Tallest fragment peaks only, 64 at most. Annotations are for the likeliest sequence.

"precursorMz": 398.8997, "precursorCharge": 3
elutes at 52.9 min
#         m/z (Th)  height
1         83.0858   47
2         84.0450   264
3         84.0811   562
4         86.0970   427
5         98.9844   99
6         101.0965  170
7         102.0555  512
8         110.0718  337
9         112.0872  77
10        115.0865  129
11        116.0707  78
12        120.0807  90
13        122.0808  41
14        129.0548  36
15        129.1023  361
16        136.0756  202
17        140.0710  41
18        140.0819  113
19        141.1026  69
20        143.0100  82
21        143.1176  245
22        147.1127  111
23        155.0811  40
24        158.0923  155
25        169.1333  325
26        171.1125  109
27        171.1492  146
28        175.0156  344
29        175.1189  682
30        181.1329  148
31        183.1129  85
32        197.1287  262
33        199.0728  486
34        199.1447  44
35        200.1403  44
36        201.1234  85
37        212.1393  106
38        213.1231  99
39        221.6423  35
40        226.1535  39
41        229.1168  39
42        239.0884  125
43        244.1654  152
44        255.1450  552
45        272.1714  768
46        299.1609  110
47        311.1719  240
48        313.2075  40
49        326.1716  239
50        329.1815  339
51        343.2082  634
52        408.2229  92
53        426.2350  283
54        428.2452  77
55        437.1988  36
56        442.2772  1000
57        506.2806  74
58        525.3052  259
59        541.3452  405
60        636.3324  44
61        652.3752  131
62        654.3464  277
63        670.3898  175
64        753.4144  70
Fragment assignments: 84.0450: imm. E-H2O, 86.0970: imm. L/I, 102.0555: imm. E, 112.0872: imm. R-NH3, 158.0923: y1-NH3, 175.1189: y1, 221.6423: y4++, 326.1716: int. PVE, 442.2772: y4, 525.3052: y10-NH3++, 541.3452: y5, 636.3324: b6-H2O, 654.3464: b6, 753.4144: b7
Rank 1: QIPVESVPGIR (70%); or QIPVSEVPGIR (15%)
The peaks leave doubt about the order of one residue pair.

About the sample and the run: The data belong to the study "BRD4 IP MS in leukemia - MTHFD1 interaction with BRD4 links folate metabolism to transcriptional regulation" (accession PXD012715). The origin of the sample is Homo sapiens. Recorded for this sample: strain: MV4-11; material: nuclear extract of leukemia cells; treatment: anti-BRD4 pull-down; extract: BRD4 immunopurification, on-bead digest. Cleaved with trypsin. Instrument and fragmentation method: Q Exactive, HCD.